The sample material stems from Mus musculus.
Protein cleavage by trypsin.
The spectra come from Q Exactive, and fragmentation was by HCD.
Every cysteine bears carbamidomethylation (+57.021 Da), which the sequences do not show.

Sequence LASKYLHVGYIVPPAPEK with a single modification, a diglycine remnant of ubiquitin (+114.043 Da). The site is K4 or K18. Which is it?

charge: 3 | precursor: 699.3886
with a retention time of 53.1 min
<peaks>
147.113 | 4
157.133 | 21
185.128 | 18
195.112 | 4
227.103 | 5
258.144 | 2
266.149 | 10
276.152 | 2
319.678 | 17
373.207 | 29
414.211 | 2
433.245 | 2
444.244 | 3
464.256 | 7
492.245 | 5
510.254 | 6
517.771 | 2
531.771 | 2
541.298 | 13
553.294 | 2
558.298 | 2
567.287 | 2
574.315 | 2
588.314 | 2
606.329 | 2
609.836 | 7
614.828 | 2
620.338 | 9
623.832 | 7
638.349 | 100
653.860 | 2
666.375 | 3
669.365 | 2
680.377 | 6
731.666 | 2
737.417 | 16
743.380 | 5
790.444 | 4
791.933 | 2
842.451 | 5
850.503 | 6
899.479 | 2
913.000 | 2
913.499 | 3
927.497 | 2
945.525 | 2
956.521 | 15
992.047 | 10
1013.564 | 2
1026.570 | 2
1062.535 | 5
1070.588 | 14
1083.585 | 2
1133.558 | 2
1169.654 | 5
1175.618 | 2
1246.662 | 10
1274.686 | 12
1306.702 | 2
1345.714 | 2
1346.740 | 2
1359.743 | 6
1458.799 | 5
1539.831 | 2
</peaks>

Evidence: y6++ at 319.678, y3 at 373.207 and y6 at 638.349. Fits K4. Does not fit K18. The modification is located at K4, i.e. LASK[GG]YLHVGYIVPPAPEK.

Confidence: 0.99
Interpreted peaks: 147.113 y1 | 157.133 a2 | 185.128 b2 | 195.112 int PP | 227.103 int PE | 258.144 y2-H2O | 266.149 int PPA | 276.152 y2 | 319.678 y6++ | 373.207 y3 | 414.211 int YLH | 433.245 int VGYI | 444.244 y4 | 464.256 b7++ | 492.245 int PPAPE | 541.298 y5 | 614.828 b10-H2O++ | 620.338 y6-H2O | 623.832 b10++ | 638.349 y6 | 653.860 y12++ | 680.377 b11++ | 737.417 y7 | 790.444 b6 | 791.933 y14++ | 850.503 y8 | 913.000 y15++ | 913.499 y15++ iso1 | 927.497 b7 | 956.521 y16++ | 1013.564 y9 | 1026.570 b8 | 1070.588 y10 | 1083.585 b9 | 1169.654 y11 | 1246.662 b10 | 1306.702 y12 | 1359.743 b11 | 1458.799 b12